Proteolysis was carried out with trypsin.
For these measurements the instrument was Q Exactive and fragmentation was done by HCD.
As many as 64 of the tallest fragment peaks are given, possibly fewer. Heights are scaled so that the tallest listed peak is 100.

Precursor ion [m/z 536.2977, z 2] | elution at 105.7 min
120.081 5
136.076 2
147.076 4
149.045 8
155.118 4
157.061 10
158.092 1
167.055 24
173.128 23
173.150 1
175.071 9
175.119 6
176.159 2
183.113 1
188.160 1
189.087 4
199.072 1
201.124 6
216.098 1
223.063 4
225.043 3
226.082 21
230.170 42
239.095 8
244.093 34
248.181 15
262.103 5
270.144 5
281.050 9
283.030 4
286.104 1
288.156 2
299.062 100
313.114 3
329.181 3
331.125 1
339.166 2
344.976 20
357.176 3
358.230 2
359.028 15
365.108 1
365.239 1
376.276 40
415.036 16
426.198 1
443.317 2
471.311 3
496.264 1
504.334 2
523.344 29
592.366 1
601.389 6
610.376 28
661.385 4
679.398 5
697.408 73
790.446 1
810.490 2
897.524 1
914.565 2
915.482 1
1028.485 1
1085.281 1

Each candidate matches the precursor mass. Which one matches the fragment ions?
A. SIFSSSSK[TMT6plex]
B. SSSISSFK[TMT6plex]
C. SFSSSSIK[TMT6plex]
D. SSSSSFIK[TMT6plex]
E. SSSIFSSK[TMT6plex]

B, sequence SSSISSFK[TMT6plex].

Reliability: firm, 99%
Peak assignments: y(4) (697.408); tag ion (230.170); y(1) (376.276); b(3)-H2O (244.093); y(2) (523.344); y(3) (610.376); b(2)-H2O (157.061); b(2) (175.071); int SSI-H2O (270.144); y(4)-H2O (679.398); immonium F (120.081); b(3) (262.103); a(2) (147.076); b(4)-H2O (357.176); int SSI (288.156); y(5) (810.490); y(6) (897.524); y(3)-H2O (592.366)